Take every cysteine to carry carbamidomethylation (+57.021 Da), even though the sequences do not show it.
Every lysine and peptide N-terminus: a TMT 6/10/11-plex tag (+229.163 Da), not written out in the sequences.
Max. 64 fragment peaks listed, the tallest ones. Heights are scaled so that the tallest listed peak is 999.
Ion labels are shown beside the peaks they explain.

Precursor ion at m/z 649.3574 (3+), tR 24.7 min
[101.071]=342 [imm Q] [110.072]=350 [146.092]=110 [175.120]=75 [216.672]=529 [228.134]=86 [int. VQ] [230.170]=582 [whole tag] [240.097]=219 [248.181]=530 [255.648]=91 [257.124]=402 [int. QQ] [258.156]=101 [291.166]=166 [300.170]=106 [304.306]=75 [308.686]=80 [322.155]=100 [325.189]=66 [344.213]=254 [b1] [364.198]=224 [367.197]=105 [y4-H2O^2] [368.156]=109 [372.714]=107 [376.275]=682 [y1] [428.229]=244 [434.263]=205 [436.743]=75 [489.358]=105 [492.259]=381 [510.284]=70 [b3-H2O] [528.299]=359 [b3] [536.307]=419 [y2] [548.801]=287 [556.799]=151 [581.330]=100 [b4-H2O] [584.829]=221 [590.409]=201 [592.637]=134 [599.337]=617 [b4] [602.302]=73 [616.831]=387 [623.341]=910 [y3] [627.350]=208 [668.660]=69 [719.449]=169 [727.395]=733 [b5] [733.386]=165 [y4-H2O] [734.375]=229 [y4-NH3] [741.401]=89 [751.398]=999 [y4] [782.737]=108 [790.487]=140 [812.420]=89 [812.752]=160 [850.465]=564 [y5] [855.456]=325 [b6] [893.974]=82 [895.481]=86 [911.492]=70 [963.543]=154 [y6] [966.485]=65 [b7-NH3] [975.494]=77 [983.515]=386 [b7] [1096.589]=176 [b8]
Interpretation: NPSAQQQLVQSCK
Confidence: high
Could also be: -
Precursor mass error: +2.4 ppm; Backbone bonds with an ion: 11 of 12; Species: Rattus norvegicus; Order not shown by the fragments: P2-S3

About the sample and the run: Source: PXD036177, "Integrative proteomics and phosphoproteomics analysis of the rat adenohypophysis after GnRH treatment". The sample under study is from Rattus norvegicus. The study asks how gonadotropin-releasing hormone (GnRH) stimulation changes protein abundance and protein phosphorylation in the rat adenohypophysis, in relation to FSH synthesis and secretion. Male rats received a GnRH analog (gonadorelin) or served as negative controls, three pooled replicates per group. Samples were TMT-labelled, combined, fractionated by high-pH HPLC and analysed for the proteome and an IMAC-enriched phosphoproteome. Conditions of this sample: material: adenohypophysis; multiplexed conditions: negative control and GnRH (gonadorelin) treated. Protease for the digest: trypsin. Peptides were fragmented with HCD and the spectra were recorded on Q Exactive HF.